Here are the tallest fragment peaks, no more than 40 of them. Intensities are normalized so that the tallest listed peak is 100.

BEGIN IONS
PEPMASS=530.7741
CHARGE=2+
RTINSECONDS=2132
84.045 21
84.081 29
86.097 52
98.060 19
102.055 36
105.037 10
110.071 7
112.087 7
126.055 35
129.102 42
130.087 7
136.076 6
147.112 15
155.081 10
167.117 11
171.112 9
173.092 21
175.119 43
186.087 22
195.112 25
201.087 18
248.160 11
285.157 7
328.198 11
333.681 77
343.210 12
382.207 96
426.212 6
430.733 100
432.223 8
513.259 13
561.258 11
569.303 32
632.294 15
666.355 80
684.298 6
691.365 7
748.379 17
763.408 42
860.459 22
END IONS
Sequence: AEPPPPEPAR
ID confidence: high, 99%
Elemental formula: C47H73N13O15 | Calculated mass: 1059.5349 Da | Precursor error: -1.2 ppm | Explained intensity: 64% | Bonds covered: 6 of 9 | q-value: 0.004 | Cleavage: one end was not made by the enzyme
Ions assigned: 175.119 is y1+, 343.210 is y3+, 569.303 is y5+, 285.157 is y5++, 666.355 is y6+, 333.681 is y6++, 763.408 is y7+, 382.207 is y7++, 860.459 is y8+, 430.733 is y8++, 201.087 is b2+, 173.092 is a2+, 167.117 is int PP-CO, 195.112 is int PP, 84.045 is imm E-H2O, 102.055 is imm E, 112.087 is imm R-NH3

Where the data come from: Species in the dataset: Macaca mulatta and Rattus norvegicus. Recorded for this sample: material: dorsolateral prefrontal cortex; time: 25.3 years of age; age group: aged; extract: heat-stable fraction, total lysate (unenriched). enzyme=trypsin. Instrument: Q Exactive.